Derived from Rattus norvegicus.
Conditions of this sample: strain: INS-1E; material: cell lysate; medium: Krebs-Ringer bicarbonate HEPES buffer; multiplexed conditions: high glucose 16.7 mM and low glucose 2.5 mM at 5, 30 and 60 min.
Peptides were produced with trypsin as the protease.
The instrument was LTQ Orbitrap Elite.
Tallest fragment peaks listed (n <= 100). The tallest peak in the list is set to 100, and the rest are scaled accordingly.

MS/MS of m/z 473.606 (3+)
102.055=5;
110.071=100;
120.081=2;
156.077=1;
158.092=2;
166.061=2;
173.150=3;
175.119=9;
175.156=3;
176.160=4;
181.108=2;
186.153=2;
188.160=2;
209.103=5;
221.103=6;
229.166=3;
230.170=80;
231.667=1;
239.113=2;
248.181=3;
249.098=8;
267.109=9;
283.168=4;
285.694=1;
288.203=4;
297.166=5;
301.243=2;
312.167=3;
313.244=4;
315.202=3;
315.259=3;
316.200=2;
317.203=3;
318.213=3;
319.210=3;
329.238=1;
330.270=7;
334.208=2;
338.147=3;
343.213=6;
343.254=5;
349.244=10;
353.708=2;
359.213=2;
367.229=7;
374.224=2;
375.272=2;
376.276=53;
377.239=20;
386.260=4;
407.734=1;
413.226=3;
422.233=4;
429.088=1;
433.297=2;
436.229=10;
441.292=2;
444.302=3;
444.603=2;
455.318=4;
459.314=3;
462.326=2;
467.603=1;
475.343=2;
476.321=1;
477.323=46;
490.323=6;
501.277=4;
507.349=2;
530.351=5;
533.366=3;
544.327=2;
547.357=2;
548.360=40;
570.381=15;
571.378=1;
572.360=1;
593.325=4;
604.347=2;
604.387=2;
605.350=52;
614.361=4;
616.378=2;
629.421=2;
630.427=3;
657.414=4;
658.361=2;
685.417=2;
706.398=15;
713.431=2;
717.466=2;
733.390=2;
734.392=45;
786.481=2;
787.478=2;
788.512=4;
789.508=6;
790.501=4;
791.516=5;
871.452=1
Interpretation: [+229.1629]-FIDEHATK[+229.1629]
Probability correct: 99%
Mods: a TMT 6/10/11-plex tag on the N-terminus and a TMT 6/10/11-plex tag on K8 | Monoisotopic mass: 1417.7971 Da | Share of listed intensity explained: 71% | Source protein: Protein disulfide-isomerase A4 (Pdia4, P38659) | Neutral mass: 1417.796 Da | Stretches of unproven order: none
Marked peaks: 376.276 y1+; 477.323 y2+; 548.360 y3+; 685.417 y4+; 343.213 y4++; 407.734 y5++; 377.239 b1+; 490.323 b2+; 605.350 b3+; 734.392 b4+; 871.452 b5+; 436.229 b5++; 459.314 y2-H2O+; 530.351 y3-H2O+; 334.208 y4-H2O++; 349.244 a1+; 462.326 a2+; 706.398 a4+; 467.603 prec-H2O+++; 181.108 internal HA-CO; 209.103 internal HA; 239.113 internal EH-CO; 249.098 internal EH-H2O; 267.109 internal EH; 338.147 internal EHA; 102.055 imm(E); 110.071 imm(H); 120.081 imm(F); 230.170 whole tag